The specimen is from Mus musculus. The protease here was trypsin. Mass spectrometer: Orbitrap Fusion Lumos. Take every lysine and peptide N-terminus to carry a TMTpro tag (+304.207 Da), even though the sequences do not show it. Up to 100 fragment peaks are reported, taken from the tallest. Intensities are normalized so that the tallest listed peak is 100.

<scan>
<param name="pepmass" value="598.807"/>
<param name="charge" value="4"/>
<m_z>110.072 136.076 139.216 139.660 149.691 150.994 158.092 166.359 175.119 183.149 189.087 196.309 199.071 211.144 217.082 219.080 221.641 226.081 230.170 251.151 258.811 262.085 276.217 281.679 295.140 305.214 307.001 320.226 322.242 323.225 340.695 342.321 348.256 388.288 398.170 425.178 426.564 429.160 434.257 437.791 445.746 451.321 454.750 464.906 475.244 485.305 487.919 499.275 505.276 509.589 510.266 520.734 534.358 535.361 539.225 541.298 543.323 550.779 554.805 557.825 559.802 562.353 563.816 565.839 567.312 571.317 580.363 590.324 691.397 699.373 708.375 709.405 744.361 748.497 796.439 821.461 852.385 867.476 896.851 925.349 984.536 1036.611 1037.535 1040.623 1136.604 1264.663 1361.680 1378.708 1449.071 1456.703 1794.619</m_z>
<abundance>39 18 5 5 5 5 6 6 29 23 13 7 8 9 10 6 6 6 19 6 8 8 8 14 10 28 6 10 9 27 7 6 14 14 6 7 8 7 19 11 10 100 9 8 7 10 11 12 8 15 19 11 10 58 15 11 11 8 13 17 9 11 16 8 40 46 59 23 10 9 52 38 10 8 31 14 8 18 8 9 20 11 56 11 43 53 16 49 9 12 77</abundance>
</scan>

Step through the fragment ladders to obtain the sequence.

The precursor sits at m/z 598.807 with charge 4+, so the neutral mass is 2391.199 Da.

Here is the y series, read from the C-terminus and starting from water plus a proton (19.018):
y1 451.321: +432.303 = K(+304.21)
y2 580.363: +129.042 = E
y3 709.405: +129.042 = E
y4 796.439: +87.034 = S
y5 867.476: +71.037 = A
Step from the last y ion to MH+: 1524.73 = a stretch of undetermined residues

Reading from the N-terminal end, the b series starts at a proton (1.007):
b1 434.257: +433.250 = E with the terminal +304.21
b2 571.317: +137.060 = H
b3 708.375: +137.058 = H
b4 821.461: +113.086 = L/I
b6 1037.535: +216.074 = a gap that may be C + L/I, or D + T, or E + S (this step gives no order)
b7 1136.604: +99.069 = V
b8 1264.663: +128.059 = Q
b9 1378.708: +114.045 = N

Between the cleavages of b 1378.708 and y 867.476, by the precursor mass: 147.03 = M(+15.99)

The steps fix EHHL[216.074 Da]VQNM(ox)ASEEK, where a mass stands for residues that they leave open. L = Leu or Ile.

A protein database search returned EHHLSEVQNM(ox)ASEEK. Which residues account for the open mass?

SE weighs 216.075, for the gap of 216.074.
The whole peptide comes to 2391.199 Da, against 2391.199 measured.

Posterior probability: 99%
Fragment matches:
* 110.072 = immonium H
* 189.087 = int. SE-CO
* 199.071 = int. SE-H2O
* 217.082 = int. SE
* 219.080 = int. M(ox)A
* 251.151 = int. HL
* 262.085 = int. NM(ox)
* 281.679 = y2-H2O 2+
* 305.214 = tag ion
* 434.257 = b1
* 445.746 = b5-H2O 2+
* 451.321 = y1
* 454.750 = b5 2+
* 475.244 = int. HHLS
* 510.266 = b6-H2O 2+
* 543.323 = a2
* 559.802 = b7-H2O 2+
* 562.353 = y2-H2O
* 571.317 = b2
* 580.363 = y2
* 691.397 = y3-H2O
* 708.375 = b3
* 709.405 = y3
* 796.439 = y4
* 821.461 = b4
* 867.476 = y5
* 1037.535 = b6
* 1136.604 = b7
* 1264.663 = b8
* 1361.680 = b9-NH3
* 1378.708 = b9